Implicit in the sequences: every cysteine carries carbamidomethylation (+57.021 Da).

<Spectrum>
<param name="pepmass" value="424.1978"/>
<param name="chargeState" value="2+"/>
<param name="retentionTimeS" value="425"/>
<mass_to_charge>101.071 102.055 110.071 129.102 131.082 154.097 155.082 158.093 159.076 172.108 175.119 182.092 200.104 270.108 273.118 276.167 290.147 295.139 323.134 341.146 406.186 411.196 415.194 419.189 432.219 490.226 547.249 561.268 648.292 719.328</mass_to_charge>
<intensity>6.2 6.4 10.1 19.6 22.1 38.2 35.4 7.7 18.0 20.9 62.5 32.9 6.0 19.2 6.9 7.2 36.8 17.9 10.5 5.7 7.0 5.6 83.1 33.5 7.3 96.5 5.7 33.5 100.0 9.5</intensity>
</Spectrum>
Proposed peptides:
- QASAAEDR: 99%
Modified residues: none
Molecular formula: C32H54N12O15
Calculated mass: 846.3832 Da
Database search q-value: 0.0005
Observed mass: 846.381 Da
Assigned peaks: {"y1": 175.119, "y2": 290.147, "y3": 419.189, "y4": 490.226, "y5": 561.268, "y6": 648.292, "y7": 719.328, "b2": 200.104, "y1-NH3": 158.093, "y2-NH3": 273.118, "b2-H2O": 182.092, "b3-NH3": 270.108, "b4-NH3": 341.146, "b5-H2O": 411.196, "a1": 101.071, "a2": 172.108, "p-H2O²⁺": 415.194, "int. AS-CO": 131.082, "int. AS": 159.076, "immonium E": 102.055}

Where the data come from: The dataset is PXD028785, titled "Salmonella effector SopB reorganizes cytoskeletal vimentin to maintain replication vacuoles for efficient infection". The sample was taken from Homo sapiens. The digesting enzyme was trypsin. Instrument = Q Exactive HF; fragmentation = HCD.